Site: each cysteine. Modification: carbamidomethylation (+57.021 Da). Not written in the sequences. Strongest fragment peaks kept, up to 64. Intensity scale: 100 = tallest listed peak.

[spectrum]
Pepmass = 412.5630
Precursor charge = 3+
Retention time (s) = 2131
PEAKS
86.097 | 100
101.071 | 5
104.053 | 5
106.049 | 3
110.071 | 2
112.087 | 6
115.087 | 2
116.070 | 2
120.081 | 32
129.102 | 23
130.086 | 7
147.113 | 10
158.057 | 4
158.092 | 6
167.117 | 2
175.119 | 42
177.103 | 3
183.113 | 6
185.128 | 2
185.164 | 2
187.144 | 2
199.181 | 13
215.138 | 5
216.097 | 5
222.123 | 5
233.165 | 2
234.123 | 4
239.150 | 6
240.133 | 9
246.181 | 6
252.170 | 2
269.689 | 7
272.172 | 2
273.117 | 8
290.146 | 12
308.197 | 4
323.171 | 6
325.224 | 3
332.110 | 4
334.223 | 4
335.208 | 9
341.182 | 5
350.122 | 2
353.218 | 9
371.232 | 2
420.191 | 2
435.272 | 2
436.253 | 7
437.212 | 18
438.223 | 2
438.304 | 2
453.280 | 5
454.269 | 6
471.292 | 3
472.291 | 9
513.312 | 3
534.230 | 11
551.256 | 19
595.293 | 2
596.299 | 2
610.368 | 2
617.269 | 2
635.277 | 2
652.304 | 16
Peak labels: y1+ +R at 175.119 | y2+ +D at 290.146 | y3+ +F at 437.212 | y4+ +N at 551.256 | y5+ +T at 652.304 | b4+ at 471.292 | y1-NH3+ at 158.092 | y2-NH3+ at 273.117 | y3-NH3+ at 420.191 | y4-NH3+ at 534.230 | y5-NH3+ at 635.277 | b2-H2O+ at 239.150 | b2-NH3+ at 240.133 | b2-H2O++ at 120.081 | b3-NH3+ at 353.218 | b4-H2O+ at 453.280 | b4-NH3+ at 454.269 | a1+ at 101.071 | internal LT-CO at 187.144 | internal LT at 215.138 | internal TN at 216.097 | imm. L/I at 86.097 | imm. R-NH3 at 112.087
Proposed peptides:
#1 QKLTITNFDR 0.99
Modified residues: none
Elemental formula: C54H90N16O17
Calculated monoisotopic mass: 1234.6670 Da
Mass error: +0.1 ppm
Bond coverage: 6 of 9

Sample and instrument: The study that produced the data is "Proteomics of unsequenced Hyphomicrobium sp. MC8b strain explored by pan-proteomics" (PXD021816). Material from Hyphomicrobium sp. MC8b was analysed. Recorded for this sample: strain: MC8b; material: cells; medium: mineral minimal medium; time: exponential phase; genome: PRJEB40967. Protease for the digest: trypsin. The instrument used was Q Exactive HF.